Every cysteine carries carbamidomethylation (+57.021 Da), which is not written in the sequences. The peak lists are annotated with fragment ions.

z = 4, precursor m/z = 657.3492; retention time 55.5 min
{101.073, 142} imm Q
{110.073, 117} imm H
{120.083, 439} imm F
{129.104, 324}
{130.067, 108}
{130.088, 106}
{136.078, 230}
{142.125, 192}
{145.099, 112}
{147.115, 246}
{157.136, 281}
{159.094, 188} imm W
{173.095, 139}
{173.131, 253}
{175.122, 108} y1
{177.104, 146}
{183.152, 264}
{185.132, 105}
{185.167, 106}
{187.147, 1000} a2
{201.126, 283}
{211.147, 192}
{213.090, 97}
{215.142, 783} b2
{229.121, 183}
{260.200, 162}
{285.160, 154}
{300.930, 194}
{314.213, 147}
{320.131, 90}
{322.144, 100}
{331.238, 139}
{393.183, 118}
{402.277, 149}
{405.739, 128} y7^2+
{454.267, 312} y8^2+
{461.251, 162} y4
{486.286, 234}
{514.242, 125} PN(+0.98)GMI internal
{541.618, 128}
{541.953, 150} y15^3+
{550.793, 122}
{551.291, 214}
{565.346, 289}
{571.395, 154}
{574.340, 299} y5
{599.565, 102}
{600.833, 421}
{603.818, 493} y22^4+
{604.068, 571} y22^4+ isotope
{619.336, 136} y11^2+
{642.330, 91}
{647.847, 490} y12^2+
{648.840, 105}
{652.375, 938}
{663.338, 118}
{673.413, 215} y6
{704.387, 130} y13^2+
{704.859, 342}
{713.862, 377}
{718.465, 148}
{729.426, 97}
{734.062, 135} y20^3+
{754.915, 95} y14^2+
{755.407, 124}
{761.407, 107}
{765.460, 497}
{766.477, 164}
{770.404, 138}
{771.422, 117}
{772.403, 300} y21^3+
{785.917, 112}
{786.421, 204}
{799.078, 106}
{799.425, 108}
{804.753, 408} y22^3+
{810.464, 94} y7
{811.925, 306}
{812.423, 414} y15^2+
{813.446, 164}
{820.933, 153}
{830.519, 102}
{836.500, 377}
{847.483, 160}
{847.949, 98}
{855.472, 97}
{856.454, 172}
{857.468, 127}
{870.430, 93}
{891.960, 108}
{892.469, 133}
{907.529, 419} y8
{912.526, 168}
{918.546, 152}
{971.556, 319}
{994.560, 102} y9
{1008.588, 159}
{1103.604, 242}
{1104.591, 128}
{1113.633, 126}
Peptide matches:
1. ITPN(+0.98)GMIKFDTLGGWSPHVLSAQR 90%
Mods: deamidation on N4
Calculated monoisotopic mass: 2625.3373 Da
Observed mass: 2625.368 Da
Residues whose order the peaks leave open: I1-T2, G5-F9, G14-W15, S21-Q23

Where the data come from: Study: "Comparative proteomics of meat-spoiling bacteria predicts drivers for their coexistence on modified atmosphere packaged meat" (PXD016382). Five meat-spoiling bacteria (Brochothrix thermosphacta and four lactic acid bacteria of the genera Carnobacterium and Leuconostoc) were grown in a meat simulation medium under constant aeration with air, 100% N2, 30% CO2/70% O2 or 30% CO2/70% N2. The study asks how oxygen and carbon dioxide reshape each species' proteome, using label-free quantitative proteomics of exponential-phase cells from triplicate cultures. Recorded for this sample: material: bacterial cells; medium: meat simulation medium; time: exponential growth phase. The sample was digested using trypsin. The spectra come from Q Exactive HF-X, and fragmentation was by HCD.